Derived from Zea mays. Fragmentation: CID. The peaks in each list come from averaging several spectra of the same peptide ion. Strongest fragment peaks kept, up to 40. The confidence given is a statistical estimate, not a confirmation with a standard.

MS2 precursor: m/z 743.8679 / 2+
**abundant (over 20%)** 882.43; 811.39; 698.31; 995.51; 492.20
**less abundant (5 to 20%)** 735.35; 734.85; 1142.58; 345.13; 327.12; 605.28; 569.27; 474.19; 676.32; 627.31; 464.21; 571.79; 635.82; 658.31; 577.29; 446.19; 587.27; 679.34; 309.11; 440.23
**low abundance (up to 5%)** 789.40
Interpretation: ESQFIAIEEQHR (confident)
PTMs: none; Chemical formula: C64H99N19O22; Explained intensity: 97%; Bond coverage: 9 of 11; Order not fixed by the main ion series: Q10-R12
Ion assignments: y7+ at 882.43; y6+ at 811.39; y5+ at 698.31; y8+ at 995.51; b4+ at 492.20; precursor-H2O++ iso1 at 735.35; precursor-H2O++ at 734.85; y9+ at 1142.58; b3+ at 345.13; b3-H2O+ at 327.12; b5+ at 605.28; y4+ at 569.27; b4-H2O+ at 474.19; b6+ at 676.32; y10-NH3++ at 627.31; a4+ at 464.21; y9++ at 571.79; y10++ at 635.82; b6-H2O+ at 658.31; a5+ at 577.29; b5-H2O+ at 587.27; y11++ at 679.34; y3+ at 440.23; b7+ at 789.40